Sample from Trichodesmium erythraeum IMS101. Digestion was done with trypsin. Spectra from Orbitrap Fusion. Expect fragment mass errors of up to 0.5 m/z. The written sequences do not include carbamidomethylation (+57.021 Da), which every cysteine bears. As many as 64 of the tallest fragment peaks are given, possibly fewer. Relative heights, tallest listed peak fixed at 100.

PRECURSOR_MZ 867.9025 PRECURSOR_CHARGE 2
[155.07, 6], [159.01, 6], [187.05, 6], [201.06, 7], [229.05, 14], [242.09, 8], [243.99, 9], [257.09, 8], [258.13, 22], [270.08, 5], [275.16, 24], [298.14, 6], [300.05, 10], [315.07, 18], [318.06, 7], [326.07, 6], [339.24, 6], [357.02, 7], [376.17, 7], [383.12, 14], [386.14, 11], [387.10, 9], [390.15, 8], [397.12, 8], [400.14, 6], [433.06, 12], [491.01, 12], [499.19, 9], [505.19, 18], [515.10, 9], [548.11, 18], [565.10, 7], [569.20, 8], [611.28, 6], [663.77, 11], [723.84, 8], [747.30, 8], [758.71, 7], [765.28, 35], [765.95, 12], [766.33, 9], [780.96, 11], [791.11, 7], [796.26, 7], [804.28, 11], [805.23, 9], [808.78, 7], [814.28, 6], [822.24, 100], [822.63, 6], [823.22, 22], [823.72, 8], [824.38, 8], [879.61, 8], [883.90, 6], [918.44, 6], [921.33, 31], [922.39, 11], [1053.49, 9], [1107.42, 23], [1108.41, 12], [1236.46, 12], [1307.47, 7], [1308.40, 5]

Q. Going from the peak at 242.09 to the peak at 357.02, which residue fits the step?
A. The step is 114.93; aspartate (D) has residue mass 115.03 and matches it.

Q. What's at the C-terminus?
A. K, lysine.

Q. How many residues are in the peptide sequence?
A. 16 residues.

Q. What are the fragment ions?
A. y2 = 275.16; y3 = 390.15; y4 = 505.19; y6 = 765.28; y7 = 822.24; y8 = 921.33; y9 = 1107.42; y10 = 1236.46; y11 = 1307.47; b3 = 242.09; b4 = 357.02; b6 = 499.19; b8 = 814.28; y2-H2O = 257.09; y2-NH3 = 258.13; b4-H2O = 339.24; b8-H2O = 796.26; a5 = 400.14; y7-H2O or y14²⁺ = 804.28; imm. W = 159.01; y8 M+1 = 922.39; y9 M+1 = 1108.41; y11 M+1 = 1308.40

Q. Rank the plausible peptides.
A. GALDAAEWVGPYDDQK - 99%

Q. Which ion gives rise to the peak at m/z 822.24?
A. mz=822.24; ion=y7; description=the last 7 residues (GPYDDQK), charge 1+